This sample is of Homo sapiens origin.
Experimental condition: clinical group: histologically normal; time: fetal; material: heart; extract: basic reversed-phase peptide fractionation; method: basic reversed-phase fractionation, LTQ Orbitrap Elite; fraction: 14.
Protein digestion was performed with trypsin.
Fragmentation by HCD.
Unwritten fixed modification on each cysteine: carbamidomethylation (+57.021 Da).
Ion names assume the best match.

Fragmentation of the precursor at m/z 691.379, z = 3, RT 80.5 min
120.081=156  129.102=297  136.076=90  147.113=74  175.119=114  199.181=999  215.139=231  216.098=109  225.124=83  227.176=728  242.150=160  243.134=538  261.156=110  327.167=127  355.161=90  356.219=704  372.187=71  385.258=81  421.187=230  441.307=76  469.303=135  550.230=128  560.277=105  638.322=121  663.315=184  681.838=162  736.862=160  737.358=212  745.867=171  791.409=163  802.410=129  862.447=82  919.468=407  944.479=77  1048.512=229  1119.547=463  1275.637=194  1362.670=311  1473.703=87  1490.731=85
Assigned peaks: 147.113 y1 +K, 261.156 y3 +GG, 421.187 y4 +C, 550.230 y5 +E, 663.315 y6 +L, 791.409 y7 +K, 862.447 y8 +A, 919.468 y9 +G, 1048.512 y10 +E, 1119.547 y11 +A, 560.277 y11^2, 1275.637 y13 +GV, 638.322 y13^2, 1362.670 y14 +S, 681.838 y14^2, 1490.731 y15 +Q, 745.867 y15^2, 802.410 y16^2 +I, 227.176 b2 +IL, 356.219 b3 +E, 469.303 b4 +L, 129.102 y1-H2O, 1473.703 y15-NH3, 736.862 y15-H2O^2, 737.358 y15-NH3^2, 199.181 a2, 441.307 a4, 215.139 internal LE-CO, 216.098 internal QS, 225.124 internal LE-H2O, 242.150 internal IQ, 243.134 internal LE, 372.187 internal QSGV
Sequence: ILELIQSGVAEGAKLECGGK
Reliability: 90%
Not ruled out: n/a
Molecular formula: C89H154N24O30S; Intensity explained: 92%